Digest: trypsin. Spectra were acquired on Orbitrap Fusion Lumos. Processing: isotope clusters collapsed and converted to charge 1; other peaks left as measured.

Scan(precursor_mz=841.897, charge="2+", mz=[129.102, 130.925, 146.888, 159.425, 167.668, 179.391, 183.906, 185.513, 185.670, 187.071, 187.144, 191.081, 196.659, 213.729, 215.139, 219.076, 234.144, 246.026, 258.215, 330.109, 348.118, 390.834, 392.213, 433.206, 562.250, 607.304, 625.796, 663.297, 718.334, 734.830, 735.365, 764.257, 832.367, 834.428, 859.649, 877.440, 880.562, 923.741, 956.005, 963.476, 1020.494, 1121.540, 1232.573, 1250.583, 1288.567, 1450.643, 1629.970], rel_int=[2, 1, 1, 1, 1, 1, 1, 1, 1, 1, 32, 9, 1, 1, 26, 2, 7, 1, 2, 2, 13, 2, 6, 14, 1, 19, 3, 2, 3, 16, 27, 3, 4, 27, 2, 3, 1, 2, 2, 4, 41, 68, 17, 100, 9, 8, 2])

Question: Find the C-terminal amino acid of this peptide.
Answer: Lysine (K)

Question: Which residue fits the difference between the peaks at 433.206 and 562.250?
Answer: For a gap of 129.044, the match is glutamate (E), with residue mass 129.043.

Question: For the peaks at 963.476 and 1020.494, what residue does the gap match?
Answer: The gap amounts to 57.018; the matching residue is glycine (G) at residue mass 57.021.

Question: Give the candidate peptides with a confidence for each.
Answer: TLW[Dioxidation]ETGEVQSQSASK (90%)

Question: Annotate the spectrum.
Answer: y12 = 1250.583 | y11 = 1121.540 | y10 = 1020.494 | a2 = 187.144 | y7 = 735.365 | y8 = 834.428 | b2 = 215.139 | y6 = 607.304 | y12-H2O = 1232.573 | y13 2+ = 734.830 | b3 = 433.206 | W[Dioxidation]E internal = 348.118 | y13-H2O = 1450.643 | y2 = 234.144 | y4 = 392.213 | y9 = 963.476 | y7-NH3 = 718.334 | y12 2+ = 625.796 | y1-H2O = 129.102 | W[Dioxidation]E-H2O internal = 330.109 | b5 = 663.297 | b4 = 562.250 | GE internal = 187.071

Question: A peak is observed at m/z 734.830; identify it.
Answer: m/z 734.830 is assigned as y13 2+, that is, the last 13 residues (WETGEVQSQSASK), charge 2+.

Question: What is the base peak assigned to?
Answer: The m/z 1250.583 peak is y12, meaning the last 12 residues (ETGEVQSQSASK), charge 1+.

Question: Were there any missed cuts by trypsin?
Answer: No site was missed.

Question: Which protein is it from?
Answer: Lymphocyte-specific protein 1 (Lsp1, P19973), residues 256 to 270.